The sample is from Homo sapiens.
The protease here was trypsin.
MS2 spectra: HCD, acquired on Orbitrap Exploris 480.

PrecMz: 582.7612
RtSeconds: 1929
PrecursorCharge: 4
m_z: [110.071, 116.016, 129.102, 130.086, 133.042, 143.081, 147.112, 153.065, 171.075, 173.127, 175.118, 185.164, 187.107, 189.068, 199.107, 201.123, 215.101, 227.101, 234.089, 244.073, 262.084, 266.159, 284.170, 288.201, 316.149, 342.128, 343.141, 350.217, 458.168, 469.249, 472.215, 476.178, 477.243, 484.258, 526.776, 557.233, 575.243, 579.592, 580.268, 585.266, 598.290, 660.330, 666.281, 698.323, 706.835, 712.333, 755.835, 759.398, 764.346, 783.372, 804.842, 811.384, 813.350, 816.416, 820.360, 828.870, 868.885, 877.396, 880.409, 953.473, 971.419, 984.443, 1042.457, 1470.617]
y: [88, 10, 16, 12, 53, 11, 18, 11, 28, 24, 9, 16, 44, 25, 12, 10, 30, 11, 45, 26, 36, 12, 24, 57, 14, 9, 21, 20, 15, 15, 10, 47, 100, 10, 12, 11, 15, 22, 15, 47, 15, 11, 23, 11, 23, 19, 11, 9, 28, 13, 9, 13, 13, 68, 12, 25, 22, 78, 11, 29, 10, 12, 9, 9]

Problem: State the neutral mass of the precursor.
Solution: The value is 2327.016 Da, the product of (m/z − 1.00728) and 4.

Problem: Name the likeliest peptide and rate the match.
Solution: C(cam)TVDVPEDLREAC(cam)ANENAHK - 99%

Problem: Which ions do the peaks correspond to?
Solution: 110.07 is H immonium, 129.10 is y1-H2O, 130.09 is y1-NH3, 133.04 is a1, 147.11 is y1, 173.13 is internal TV-CO, 187.11 is internal VD-CO, 199.11 is internal PE-CO, 201.12 is internal TV, 215.10 is internal VD, 227.10 is internal PE, 234.09 is a2, 244.07 is b2-H2O, 262.08 is b2, 266.16 is y2-H2O, 284.17 is y2, 316.15 is internal TVD, 342.13 is internal PED, 343.14 is b3-H2O, 458.17 is b4-H2O, 469.25 is y4, 476.18 is b4, 557.23 is b5-H2O, 575.24 is b5, 585.27 is y15+++, 598.29 is y5, 698.32 is y12-NH3++, 706.84 is y12++, 712.33 is y6, 755.84 is y13-NH3++, 764.35 is y13++, 783.37 is y7, 820.36 is y14-NH3++, 828.87 is y14++, 868.89 is y15-NH3++, 877.40 is y15++, 984.44 is y17++

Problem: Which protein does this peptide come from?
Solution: RNA-binding protein FXR1 (FXR1, P51114), residues 129 to 148.

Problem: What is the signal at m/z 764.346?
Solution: The ion observed at m/z 764.346 is y13++. It represents the last 13 residues (DLREACANENAHK), charge 2+.

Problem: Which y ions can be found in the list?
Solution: y1, y2, y4, y5, y6, y7, y12, y13, y14, y15 and y17.

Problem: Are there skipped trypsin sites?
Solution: The count is 1, after R10.